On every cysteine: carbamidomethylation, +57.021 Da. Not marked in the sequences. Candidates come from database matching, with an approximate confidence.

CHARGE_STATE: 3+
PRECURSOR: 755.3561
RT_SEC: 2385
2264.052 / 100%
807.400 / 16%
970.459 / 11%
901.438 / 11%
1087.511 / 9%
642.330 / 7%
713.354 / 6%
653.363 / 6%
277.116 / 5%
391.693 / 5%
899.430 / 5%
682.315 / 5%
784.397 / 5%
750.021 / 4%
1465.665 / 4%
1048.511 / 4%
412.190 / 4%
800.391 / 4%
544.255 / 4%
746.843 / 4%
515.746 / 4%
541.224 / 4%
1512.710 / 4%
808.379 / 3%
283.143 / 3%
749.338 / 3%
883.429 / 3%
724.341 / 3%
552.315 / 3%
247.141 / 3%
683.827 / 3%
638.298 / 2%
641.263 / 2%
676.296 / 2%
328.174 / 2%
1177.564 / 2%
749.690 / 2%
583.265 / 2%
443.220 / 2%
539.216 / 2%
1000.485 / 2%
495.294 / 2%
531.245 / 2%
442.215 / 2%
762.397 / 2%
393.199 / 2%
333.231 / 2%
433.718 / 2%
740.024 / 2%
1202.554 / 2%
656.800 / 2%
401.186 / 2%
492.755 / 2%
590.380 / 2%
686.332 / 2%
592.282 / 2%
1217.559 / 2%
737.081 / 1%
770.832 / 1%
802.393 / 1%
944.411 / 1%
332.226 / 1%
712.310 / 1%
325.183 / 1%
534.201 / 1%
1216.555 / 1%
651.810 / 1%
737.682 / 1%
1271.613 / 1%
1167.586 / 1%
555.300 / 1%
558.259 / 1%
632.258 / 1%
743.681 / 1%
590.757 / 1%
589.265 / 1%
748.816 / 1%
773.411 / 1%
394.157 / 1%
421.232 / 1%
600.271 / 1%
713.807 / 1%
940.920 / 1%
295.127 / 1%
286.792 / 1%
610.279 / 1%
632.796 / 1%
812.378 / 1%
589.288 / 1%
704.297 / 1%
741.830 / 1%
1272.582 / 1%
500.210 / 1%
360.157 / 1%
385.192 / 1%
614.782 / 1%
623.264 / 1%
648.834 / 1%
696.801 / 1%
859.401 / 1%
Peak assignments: y3+ (332.226) | b8-H2O++ (391.693) | b9-H2O++ (442.215) | y4+ (495.294) | y10++ (544.255) | y5+ (552.315) | y11-NH3++ (600.271) | b12++ (632.796) | y6+ (653.363) | y12++ (682.315) | b7+ (713.354) | y7+ (784.397) | b8+ (800.391) | b9-H2O+ (883.429) | y8+ (899.430) | b9+ (901.438) | y9+ (1000.485) | b10+ (1048.511) | y10+ (1087.511) | y11+ (1216.555) | y11+ isotope (1217.559) | p+ (2264.052)
Candidates, best first: {"RIDAGEASTFESTDMTGYKGK": "99%"}
Modified residues: none
Elemental formula: C95H150N26O36S
Monoisotopic mass: 2263.0427 Da
Error: +1.7 ppm
Share of listed intensity explained: 51%
Backbone bonds with an ion: 12 of 20
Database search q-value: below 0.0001
Neutral mass: 2263.046 Da
Stretches of unproven order: R1-A7, K19-K21
Likely interfering peptide: YFTEYPAGSGQYK, 2+, precursor 755.84. Ions: b3+ (412.190) | b5+ (704.297) | y8+ (807.400) | y9+ (970.459)

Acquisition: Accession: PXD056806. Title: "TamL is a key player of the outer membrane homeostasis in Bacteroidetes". Material from Flavobacterium johnsoniae was analysed. The sample: medium: CYE medium. Protease for the digest: trypsin. Recorded on timsTOF Pro.